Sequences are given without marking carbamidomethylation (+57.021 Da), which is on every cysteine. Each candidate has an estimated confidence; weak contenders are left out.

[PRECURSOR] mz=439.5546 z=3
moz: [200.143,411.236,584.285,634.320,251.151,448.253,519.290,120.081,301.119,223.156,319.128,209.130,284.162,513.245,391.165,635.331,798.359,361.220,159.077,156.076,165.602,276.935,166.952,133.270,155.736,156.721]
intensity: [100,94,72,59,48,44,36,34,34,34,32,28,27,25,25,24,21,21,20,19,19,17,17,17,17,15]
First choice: HIFDAVDASVSR, probability 90%
PTMs: none
Chemical formula: C57H89N17O19
Protein match: DNA, SC003 (AO090003001095, Q2UJS5)
Residues the ladder does not order: H1-I2, F3-D4, V10-R12
Peak identities: y3 361.220, y4 448.253, y5 519.290, y6 634.320, b2 251.151, b4 513.245, b5 584.285, a2 223.156, internal-AS 159.077, F immonium 120.081

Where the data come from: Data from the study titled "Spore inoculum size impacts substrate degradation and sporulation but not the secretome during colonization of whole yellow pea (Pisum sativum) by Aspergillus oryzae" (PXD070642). Species listed for the study: Lathyrus oleraceus and Aspergillus oryzae RIB40. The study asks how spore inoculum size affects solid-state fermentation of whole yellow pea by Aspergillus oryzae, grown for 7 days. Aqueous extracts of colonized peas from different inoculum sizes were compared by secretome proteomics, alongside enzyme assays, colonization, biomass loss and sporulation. Experimental condition: material: aqueous extract of colonized pea; time: 7 days; medium: whole yellow pea (solid-state fermentation). Cleavage enzyme: trypsin. Instrument = Orbitrap Exploris 480.